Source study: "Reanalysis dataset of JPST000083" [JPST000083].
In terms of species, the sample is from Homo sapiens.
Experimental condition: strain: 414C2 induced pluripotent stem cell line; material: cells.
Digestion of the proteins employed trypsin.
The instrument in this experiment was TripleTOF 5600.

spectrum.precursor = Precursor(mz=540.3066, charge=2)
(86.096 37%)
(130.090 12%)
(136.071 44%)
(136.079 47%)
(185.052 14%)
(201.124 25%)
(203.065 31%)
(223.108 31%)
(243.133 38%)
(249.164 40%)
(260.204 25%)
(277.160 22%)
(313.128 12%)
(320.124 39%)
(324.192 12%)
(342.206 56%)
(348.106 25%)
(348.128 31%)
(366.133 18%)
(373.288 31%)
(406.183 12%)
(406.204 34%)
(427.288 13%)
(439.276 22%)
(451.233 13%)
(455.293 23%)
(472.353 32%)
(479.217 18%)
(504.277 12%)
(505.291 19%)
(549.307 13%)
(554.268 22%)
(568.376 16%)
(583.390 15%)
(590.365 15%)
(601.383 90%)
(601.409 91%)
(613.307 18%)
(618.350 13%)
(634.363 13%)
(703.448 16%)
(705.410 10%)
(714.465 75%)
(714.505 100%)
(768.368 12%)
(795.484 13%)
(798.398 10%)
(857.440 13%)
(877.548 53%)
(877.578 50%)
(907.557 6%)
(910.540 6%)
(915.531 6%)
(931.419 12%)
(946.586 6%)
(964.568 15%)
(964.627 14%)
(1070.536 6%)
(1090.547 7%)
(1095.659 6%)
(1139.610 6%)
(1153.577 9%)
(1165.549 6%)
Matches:
  DSYRKAIAR, 0.85
PTMs: none
Chemical formula: C46H78N16O14
Precursor mass error: +9.5 ppm
Bonds covered: 3 of 8
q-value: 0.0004
Protein's organism: Homo sapiens
Measured neutral mass: 1078.599 Da
Residues whose order the peaks leave open: R4-R9
Ion assignments: 86.10: Imm-L/I, 185.05: b2-H2O, 203.07: b2, 366.13: b3, 439.28: y7²⁺, 714.47: y6, 877.55: y7, 964.57: y8